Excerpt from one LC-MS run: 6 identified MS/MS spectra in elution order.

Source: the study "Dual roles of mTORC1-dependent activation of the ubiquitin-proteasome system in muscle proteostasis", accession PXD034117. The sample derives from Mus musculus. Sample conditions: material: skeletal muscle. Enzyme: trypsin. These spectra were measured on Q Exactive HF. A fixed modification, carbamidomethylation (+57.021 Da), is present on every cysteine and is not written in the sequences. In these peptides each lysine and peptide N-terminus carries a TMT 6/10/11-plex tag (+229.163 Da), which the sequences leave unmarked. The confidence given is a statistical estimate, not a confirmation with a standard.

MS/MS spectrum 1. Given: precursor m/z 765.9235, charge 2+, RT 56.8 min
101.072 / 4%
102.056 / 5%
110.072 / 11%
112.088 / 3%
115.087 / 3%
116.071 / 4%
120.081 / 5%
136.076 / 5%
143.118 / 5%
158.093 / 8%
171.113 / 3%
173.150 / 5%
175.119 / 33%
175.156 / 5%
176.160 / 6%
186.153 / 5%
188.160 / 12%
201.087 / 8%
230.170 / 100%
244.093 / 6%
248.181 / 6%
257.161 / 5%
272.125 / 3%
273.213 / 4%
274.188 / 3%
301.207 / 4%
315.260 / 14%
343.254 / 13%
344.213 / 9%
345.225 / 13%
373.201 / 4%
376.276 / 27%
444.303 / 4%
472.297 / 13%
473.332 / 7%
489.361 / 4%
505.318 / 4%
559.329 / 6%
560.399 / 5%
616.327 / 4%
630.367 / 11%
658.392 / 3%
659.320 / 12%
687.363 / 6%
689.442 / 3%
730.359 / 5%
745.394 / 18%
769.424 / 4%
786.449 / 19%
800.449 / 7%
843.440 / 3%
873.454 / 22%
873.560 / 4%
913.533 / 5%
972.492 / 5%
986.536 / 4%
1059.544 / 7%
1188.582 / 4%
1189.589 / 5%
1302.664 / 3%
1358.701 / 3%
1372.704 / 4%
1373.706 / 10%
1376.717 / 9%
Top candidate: LESADQLAEAVR
Estimated confidence: 0.99
Precursor error: +4.7 ppm; Organism: Mus musculus
Peak assignments:
101.072 / 4% <immonium Q>
102.056 / 5% <immonium E>
110.072 / 11% <?>
112.088 / 3% <immonium R-NH3>
115.087 / 3% <?>
116.071 / 4% <?>
120.081 / 5% <?>
136.076 / 5% <?>
143.118 / 5% <?>
158.093 / 8% <y1-NH3+>
171.113 / 3% <?>
173.150 / 5% <?>
175.119 / 33% <y1+>
175.156 / 5% <?>
176.160 / 6% <?>
186.153 / 5% <?>
188.160 / 12% <?>
201.087 / 8% <?>
230.170 / 100% <cleaved tag>
244.093 / 6% <?>
248.181 / 6% <?>
257.161 / 5% <y2-NH3+>
272.125 / 3% <internal-AEA>
273.213 / 4% <?>
274.188 / 3% <y2+>
301.207 / 4% <?>
315.260 / 14% <a1+>
343.254 / 13% <b1+>
344.213 / 9% <?>
345.225 / 13% <y3+>
373.201 / 4% <?>
376.276 / 27% <?>
444.303 / 4% <a2+>
472.297 / 13% <b2+>
473.332 / 7% <?>
489.361 / 4% <?>
505.318 / 4% <?>
559.329 / 6% <b3+>
560.399 / 5% <?>
616.327 / 4% <?>
630.367 / 11% <b4+>
658.392 / 3% <y6+>
659.320 / 12% <?>
687.363 / 6% <?>
689.442 / 3% <?>
730.359 / 5% <?>
745.394 / 18% <b5+>
769.424 / 4% <y7-NH3+>
786.449 / 19% <y7+>
800.449 / 7% <?>
843.440 / 3% <?>
873.454 / 22% <b6+>
873.560 / 4% <?>
913.533 / 5% <?>
972.492 / 5% <?>
986.536 / 4% <b7+>
1059.544 / 7% <y10+>
1188.582 / 4% <y11+>
1189.589 / 5% <y11+ iso1>
1302.664 / 3% <?>
1358.701 / 3% <?>
1372.704 / 4% <?>
1373.706 / 10% <?>
1376.717 / 9% <?>

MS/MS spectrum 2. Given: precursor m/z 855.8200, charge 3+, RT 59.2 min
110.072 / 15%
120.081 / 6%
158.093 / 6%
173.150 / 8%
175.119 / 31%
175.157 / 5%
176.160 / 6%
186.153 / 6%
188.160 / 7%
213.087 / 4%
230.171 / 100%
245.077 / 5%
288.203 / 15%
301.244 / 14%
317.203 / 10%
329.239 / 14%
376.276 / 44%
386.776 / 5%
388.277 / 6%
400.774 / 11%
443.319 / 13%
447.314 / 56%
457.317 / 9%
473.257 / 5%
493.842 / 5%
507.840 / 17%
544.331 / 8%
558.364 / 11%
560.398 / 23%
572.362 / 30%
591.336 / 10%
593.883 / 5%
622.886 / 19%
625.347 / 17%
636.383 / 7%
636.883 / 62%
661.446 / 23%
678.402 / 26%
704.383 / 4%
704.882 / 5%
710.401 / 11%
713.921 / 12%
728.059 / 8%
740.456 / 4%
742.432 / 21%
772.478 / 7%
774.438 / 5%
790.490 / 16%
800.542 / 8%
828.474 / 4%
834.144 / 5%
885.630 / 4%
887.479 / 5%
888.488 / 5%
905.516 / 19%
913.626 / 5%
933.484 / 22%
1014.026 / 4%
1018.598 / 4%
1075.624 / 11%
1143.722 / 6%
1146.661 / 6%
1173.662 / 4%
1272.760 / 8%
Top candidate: VKNLTEEM[Oxidation]AGLDETIAK
Estimated confidence: 0.99
Precursor error: +1.6 ppm
Peak assignments:
110.072 / 15% <?>
120.081 / 6% <?>
158.093 / 6% <?>
173.150 / 8% <?>
175.119 / 31% <?>
175.157 / 5% <?>
176.160 / 6% <?>
186.153 / 6% <?>
188.160 / 7% <?>
213.087 / 4% <?>
230.171 / 100% <cleaved tag>
245.077 / 5% <internal-DE>
288.203 / 15% <?>
301.244 / 14% <a1+>
317.203 / 10% <?>
329.239 / 14% <b1+>
376.276 / 44% <y1+>
386.776 / 5% <?>
388.277 / 6% <?>
400.774 / 11% <b3++>
443.319 / 13% <?>
447.314 / 56% <y2+>
457.317 / 9% <b4++>
473.257 / 5% <?>
493.842 / 5% <?>
507.840 / 17% <b5++>
544.331 / 8% <?>
558.364 / 11% <?>
560.398 / 23% <y3+>
572.362 / 30% <b6++>
591.336 / 10% <?>
593.883 / 5% <?>
622.886 / 19% <?>
625.347 / 17% <?>
636.383 / 7% <?>
636.883 / 62% <b7++>
661.446 / 23% <y4+>
678.402 / 26% <?>
704.383 / 4% <?>
704.882 / 5% <?>
710.401 / 11% <b8++>
713.921 / 12% <?>
728.059 / 8% <?>
740.456 / 4% <?>
742.432 / 21% <?>
772.478 / 7% <y5-H2O+>
774.438 / 5% <b10++>
790.490 / 16% <y5+>
800.542 / 8% <b3+>
828.474 / 4% <?>
834.144 / 5% <?>
885.630 / 4% <a4+>
887.479 / 5% <?>
888.488 / 5% <b12++>
905.516 / 19% <y6+>
913.626 / 5% <b4+>
933.484 / 22% <?>
1014.026 / 4% <?>
1018.598 / 4% <y7+>
1075.624 / 11% <y8+>
1143.722 / 6% <b6+>
1146.661 / 6% <y9+>
1173.662 / 4% <?>
1272.760 / 8% <b7+>

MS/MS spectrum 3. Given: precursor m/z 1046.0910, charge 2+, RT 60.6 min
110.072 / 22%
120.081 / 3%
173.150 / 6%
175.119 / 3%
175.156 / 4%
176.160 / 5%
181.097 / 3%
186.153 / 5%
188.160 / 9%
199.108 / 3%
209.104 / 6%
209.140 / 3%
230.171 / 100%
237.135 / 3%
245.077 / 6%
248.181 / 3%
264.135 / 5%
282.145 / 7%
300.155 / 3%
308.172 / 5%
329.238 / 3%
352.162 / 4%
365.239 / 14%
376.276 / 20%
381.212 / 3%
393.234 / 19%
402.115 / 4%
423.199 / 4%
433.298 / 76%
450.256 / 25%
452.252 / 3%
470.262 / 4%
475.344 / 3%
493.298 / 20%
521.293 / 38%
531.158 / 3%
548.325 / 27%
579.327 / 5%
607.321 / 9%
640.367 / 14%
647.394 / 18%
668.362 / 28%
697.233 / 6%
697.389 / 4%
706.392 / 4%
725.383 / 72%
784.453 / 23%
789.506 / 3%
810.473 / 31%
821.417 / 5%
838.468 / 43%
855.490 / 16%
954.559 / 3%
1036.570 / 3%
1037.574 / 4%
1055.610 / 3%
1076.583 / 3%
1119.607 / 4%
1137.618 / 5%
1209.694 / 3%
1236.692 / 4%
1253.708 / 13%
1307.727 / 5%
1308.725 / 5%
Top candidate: YGAFGLPTTVAHVDGK
Estimated confidence: 0.99
Precursor error: +5.2 ppm; Organism: Mus musculus
Peak assignments:
110.072 / 22% <immonium H>
120.081 / 3% <immonium F>
173.150 / 6% <?>
175.119 / 3% <?>
175.156 / 4% <?>
176.160 / 5% <?>
181.097 / 3% <internal-PT-H2O>
186.153 / 5% <?>
188.160 / 9% <?>
199.108 / 3% <internal-PT>
209.104 / 6% <internal-AH>
209.140 / 3% <internal-HV-CO>
230.171 / 100% <cleaved tag>
237.135 / 3% <internal-HV>
245.077 / 6% <?>
248.181 / 3% <?>
264.135 / 5% <?>
282.145 / 7% <internal-PTT-H2O>
300.155 / 3% <internal-PTT>
308.172 / 5% <internal-VAH>
329.238 / 3% <?>
352.162 / 4% <internal-HVD>
365.239 / 14% <a1+>
376.276 / 20% <y1+>
381.212 / 3% <?>
393.234 / 19% <b1+>
402.115 / 4% <?>
423.199 / 4% <internal-AHVD>
433.298 / 76% <y2+>
450.256 / 25% <b2+>
452.252 / 3% <?>
470.262 / 4% <internal-PTTVA>
475.344 / 3% <?>
493.298 / 20% <a3+>
521.293 / 38% <b3+>
531.158 / 3% <?>
548.325 / 27% <y3+>
579.327 / 5% <?>
607.321 / 9% <internal-PTTVAH>
640.367 / 14% <a4+>
647.394 / 18% <y4+>
668.362 / 28% <b4+>
697.233 / 6% <?>
697.389 / 4% <a5+>
706.392 / 4% <?>
725.383 / 72% <b5+>
784.453 / 23% <y5+>
789.506 / 3% <?>
810.473 / 31% <a6+>
821.417 / 5% <?>
838.468 / 43% <b6+>
855.490 / 16% <y6+>
954.559 / 3% <y7+>
1036.570 / 3% <b8+>
1037.574 / 4% <parent-NH3++>
1055.610 / 3% <y8+>
1076.583 / 3% <?>
1119.607 / 4% <b9-H2O+>
1137.618 / 5% <b9+>
1209.694 / 3% <?>
1236.692 / 4% <b10+>
1253.708 / 13% <y10+>
1307.727 / 5% <b11+>
1308.725 / 5% <b11+ iso1>

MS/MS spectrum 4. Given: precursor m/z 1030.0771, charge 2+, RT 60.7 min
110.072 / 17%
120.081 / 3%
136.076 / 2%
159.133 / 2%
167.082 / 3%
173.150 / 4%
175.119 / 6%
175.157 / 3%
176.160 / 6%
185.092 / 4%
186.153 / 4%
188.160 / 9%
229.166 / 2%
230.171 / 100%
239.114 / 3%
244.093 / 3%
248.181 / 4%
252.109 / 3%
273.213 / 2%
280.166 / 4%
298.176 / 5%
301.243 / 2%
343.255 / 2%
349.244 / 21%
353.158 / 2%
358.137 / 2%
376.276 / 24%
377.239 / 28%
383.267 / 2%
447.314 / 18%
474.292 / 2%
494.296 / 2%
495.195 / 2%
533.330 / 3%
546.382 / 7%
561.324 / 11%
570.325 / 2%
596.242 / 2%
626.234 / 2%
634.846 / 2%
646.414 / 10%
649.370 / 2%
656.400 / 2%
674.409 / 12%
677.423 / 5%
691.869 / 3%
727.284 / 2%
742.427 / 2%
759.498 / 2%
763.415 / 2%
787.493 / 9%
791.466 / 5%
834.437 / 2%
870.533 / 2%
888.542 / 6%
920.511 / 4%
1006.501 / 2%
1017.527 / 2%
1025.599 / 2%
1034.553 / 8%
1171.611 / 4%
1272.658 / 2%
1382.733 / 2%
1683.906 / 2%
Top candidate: FPSLLTHNENMVAK
Estimated confidence: 0.99
Precursor error: +2.8 ppm; Organism: Mus musculus
Peak assignments:
110.072 / 17% <immonium H>
120.081 / 3% <immonium F>
136.076 / 2% <?>
159.133 / 2% <?>
167.082 / 3% <internal-PS-H2O>
173.150 / 4% <?>
175.119 / 6% <?>
175.157 / 3% <?>
176.160 / 6% <?>
185.092 / 4% <internal-PS>
186.153 / 4% <?>
188.160 / 9% <?>
229.166 / 2% <?>
230.171 / 100% <cleaved tag>
239.114 / 3% <internal-TH>
244.093 / 3% <internal-NE>
248.181 / 4% <?>
252.109 / 3% <internal-HN>
273.213 / 2% <?>
280.166 / 4% <internal-PSL-H2O>
298.176 / 5% <internal-PSL>
301.243 / 2% <?>
343.255 / 2% <?>
349.244 / 21% <a1+>
353.158 / 2% <internal-THN>
358.137 / 2% <internal-NEN>
376.276 / 24% <y1+>
377.239 / 28% <b1+>
383.267 / 2% <?>
447.314 / 18% <y2+>
474.292 / 2% <b2+>
494.296 / 2% <?>
495.195 / 2% <internal-HNEN>
533.330 / 3% <a3+>
546.382 / 7% <y3+>
561.324 / 11% <b3+>
570.325 / 2% <b8++>
596.242 / 2% <?>
626.234 / 2% <?>
634.846 / 2% <b9++>
646.414 / 10% <a4+>
649.370 / 2% <internal-PSLLTH>
656.400 / 2% <b4-H2O+>
674.409 / 12% <b4+>
677.423 / 5% <y4+>
691.869 / 3% <b10++>
727.284 / 2% <?>
742.427 / 2% <?>
759.498 / 2% <a5+>
763.415 / 2% <?>
787.493 / 9% <b5+>
791.466 / 5% <y5+>
834.437 / 2% <?>
870.533 / 2% <b6-H2O+>
888.542 / 6% <b6+>
920.511 / 4% <y6+>
1006.501 / 2% <?>
1017.527 / 2% <y7-NH3+>
1025.599 / 2% <b7+>
1034.553 / 8% <y7+>
1171.611 / 4% <y8+>
1272.658 / 2% <y9+>
1382.733 / 2% <b10+>
1683.906 / 2% <?>

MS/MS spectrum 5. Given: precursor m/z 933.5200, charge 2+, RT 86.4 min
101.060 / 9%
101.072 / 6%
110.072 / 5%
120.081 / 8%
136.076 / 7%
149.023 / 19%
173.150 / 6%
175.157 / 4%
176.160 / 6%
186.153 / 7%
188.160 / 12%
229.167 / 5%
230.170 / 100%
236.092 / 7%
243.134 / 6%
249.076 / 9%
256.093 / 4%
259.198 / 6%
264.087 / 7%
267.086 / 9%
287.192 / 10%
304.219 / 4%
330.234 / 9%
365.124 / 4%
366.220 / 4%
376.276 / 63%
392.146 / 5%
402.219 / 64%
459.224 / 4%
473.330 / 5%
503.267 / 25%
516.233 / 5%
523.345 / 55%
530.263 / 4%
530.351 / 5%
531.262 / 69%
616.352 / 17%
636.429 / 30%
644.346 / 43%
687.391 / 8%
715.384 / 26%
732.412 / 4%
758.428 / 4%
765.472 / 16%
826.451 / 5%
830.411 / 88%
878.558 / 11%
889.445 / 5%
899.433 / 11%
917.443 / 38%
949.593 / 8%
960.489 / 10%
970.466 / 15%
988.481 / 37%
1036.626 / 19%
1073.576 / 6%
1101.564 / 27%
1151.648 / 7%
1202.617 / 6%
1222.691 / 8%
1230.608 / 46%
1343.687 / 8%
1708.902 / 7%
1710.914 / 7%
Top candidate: GDELADSALEIFK
Estimated confidence: 0.99
Precursor error: +3.6 ppm; Organism: Mus musculus
Peak assignments:
101.060 / 9% <?>
101.072 / 6% <?>
110.072 / 5% <?>
120.081 / 8% <immonium F>
136.076 / 7% <?>
149.023 / 19% <?>
173.150 / 6% <?>
175.157 / 4% <?>
176.160 / 6% <?>
186.153 / 7% <?>
188.160 / 12% <?>
229.167 / 5% <?>
230.170 / 100% <cleaved tag>
236.092 / 7% <?>
243.134 / 6% <internal-EL>
249.076 / 9% <?>
256.093 / 4% <?>
259.198 / 6% <a1+>
264.087 / 7% <?>
267.086 / 9% <?>
287.192 / 10% <b1+>
304.219 / 4% <?>
330.234 / 9% <?>
365.124 / 4% <?>
366.220 / 4% <?>
376.276 / 63% <y1+>
392.146 / 5% <?>
402.219 / 64% <b2+>
459.224 / 4% <?>
473.330 / 5% <?>
503.267 / 25% <a3+>
516.233 / 5% <?>
523.345 / 55% <y2+>
530.263 / 4% <?>
530.351 / 5% <?>
531.262 / 69% <b3+>
616.352 / 17% <a4+>
636.429 / 30% <y3+>
644.346 / 43% <b4+>
687.391 / 8% <a5+>
715.384 / 26% <b5+>
732.412 / 4% <?>
758.428 / 4% <?>
765.472 / 16% <y4+>
826.451 / 5% <?>
830.411 / 88% <b6+>
878.558 / 11% <y5+>
889.445 / 5% <a7+>
899.433 / 11% <b7-H2O+>
917.443 / 38% <b7+>
949.593 / 8% <y6+>
960.489 / 10% <a8+>
970.466 / 15% <b8-H2O+>
988.481 / 37% <b8+>
1036.626 / 19% <y7+>
1073.576 / 6% <a9+>
1101.564 / 27% <b9+>
1151.648 / 7% <y8+>
1202.617 / 6% <a10+>
1222.691 / 8% <y9+>
1230.608 / 46% <b10+>
1343.687 / 8% <b11+>
1708.902 / 7% <?>
1710.914 / 7% <?>

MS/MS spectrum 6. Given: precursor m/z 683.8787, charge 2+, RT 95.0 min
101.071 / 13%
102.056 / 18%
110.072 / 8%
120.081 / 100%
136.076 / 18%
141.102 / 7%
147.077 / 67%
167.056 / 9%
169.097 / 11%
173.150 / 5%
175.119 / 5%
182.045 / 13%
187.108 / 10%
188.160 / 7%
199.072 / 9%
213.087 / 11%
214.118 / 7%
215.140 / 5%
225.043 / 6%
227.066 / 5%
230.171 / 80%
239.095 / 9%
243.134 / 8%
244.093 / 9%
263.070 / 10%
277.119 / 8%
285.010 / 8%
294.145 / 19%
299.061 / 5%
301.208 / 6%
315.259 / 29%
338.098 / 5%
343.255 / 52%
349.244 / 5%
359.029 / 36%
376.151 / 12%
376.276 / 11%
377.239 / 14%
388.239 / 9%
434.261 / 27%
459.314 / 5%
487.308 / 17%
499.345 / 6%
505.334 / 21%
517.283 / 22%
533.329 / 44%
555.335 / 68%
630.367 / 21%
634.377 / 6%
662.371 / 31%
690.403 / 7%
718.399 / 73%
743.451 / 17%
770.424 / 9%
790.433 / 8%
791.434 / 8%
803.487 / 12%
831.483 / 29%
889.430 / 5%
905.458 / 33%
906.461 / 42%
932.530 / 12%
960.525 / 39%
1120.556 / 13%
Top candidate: LPDYLELFQ
Estimated confidence: 0.99
Precursor error: +3.3 ppm; Organism: Mus musculus
Peak assignments:
101.071 / 13% <immonium Q>
102.056 / 18% <immonium E>
110.072 / 8% <?>
120.081 / 100% <immonium F>
136.076 / 18% <immonium Y>
141.102 / 7% <?>
147.077 / 67% <y1+>
167.056 / 9% <?>
169.097 / 11% <?>
173.150 / 5% <?>
175.119 / 5% <?>
182.045 / 13% <?>
187.108 / 10% <?>
188.160 / 7% <?>
199.072 / 9% <?>
213.087 / 11% <internal-PD>
214.118 / 7% <?>
215.140 / 5% <internal-LE-CO>
225.043 / 6% <?>
227.066 / 5% <?>
230.171 / 80% <cleaved tag>
239.095 / 9% <?>
243.134 / 8% <internal-LE>
244.093 / 9% <?>
263.070 / 10% <?>
277.119 / 8% <y2-NH3+>
285.010 / 8% <?>
294.145 / 19% <y2+>
299.061 / 5% <?>
301.208 / 6% <?>
315.259 / 29% <a1+>
338.098 / 5% <?>
343.255 / 52% <b1+>
349.244 / 5% <?>
359.029 / 36% <?>
376.151 / 12% <internal-PDY>
376.276 / 11% <?>
377.239 / 14% <?>
388.239 / 9% <?>
434.261 / 27% <?>
459.314 / 5% <?>
487.308 / 17% <?>
499.345 / 6% <?>
505.334 / 21% <?>
517.283 / 22% <?>
533.329 / 44% <?>
555.335 / 68% <b3+>
630.367 / 21% <?>
634.377 / 6% <?>
662.371 / 31% <?>
690.403 / 7% <a4+>
718.399 / 73% <b4+>
743.451 / 17% <?>
770.424 / 9% <?>
790.433 / 8% <?>
791.434 / 8% <?>
803.487 / 12% <a5+>
831.483 / 29% <b5+>
889.430 / 5% <?>
905.458 / 33% <?>
906.461 / 42% <?>
932.530 / 12% <a6+>
960.525 / 39% <b6+>
1120.556 / 13% <?>